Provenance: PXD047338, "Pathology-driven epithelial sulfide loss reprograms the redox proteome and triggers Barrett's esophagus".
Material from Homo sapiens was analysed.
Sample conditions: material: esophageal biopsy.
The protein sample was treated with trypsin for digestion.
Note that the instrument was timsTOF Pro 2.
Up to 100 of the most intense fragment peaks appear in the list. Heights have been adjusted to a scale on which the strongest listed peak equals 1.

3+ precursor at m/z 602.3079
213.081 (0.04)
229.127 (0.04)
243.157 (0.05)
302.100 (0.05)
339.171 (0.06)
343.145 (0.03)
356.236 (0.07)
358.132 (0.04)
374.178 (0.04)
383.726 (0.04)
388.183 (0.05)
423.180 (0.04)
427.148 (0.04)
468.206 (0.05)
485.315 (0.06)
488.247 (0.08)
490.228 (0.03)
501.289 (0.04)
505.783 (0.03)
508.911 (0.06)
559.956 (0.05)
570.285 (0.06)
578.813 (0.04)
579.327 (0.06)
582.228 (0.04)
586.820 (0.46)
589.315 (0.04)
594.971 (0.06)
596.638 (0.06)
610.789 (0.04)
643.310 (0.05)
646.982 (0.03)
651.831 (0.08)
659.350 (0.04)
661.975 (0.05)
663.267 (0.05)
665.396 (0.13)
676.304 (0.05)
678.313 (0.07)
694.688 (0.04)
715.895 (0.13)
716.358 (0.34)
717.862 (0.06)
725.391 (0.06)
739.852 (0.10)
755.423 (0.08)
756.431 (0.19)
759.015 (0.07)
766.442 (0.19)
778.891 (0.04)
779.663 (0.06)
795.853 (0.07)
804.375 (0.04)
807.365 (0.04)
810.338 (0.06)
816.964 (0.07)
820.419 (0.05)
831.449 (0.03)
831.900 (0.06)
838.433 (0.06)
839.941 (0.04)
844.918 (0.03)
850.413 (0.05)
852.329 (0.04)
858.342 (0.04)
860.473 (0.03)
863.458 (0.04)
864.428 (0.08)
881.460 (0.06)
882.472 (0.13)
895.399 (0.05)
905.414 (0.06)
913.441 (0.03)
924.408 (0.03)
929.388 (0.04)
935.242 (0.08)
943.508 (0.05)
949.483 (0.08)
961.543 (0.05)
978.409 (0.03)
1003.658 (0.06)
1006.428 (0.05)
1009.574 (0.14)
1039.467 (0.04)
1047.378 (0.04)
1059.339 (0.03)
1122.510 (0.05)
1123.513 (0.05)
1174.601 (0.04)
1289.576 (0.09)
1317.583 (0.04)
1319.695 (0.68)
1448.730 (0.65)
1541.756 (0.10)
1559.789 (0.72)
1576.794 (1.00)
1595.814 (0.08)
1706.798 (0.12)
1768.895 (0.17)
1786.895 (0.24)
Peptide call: EVQEFYKDTYNKLK [0.99]
PTMs: none; Molecular formula: C83H125N19O26; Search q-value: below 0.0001; Protein: CD9 antigen (CD9, P21926); Observed mass: 1803.902 Da
Interpreted peaks: 1576.794 = y12+, 1319.695 = y10+, 1448.730 = y11+, 586.820 = y9++, 716.358 = y11-NH3++, 766.442 = y6+, 1009.574 = y8+, 665.396 = y5+, 651.831 = y10-NH3++, 881.460 = y7+, 838.433 = y13++, 596.638 = precursor-NH3+++, 243.157 = y4-NH3++, 468.206 = b4-H2O+, 1123.513 = b9-H2O+ isotope, 1122.510 = b9-H2O+, 383.726 = y6++, 1039.467 = b8+, 863.458 = y7-H2O+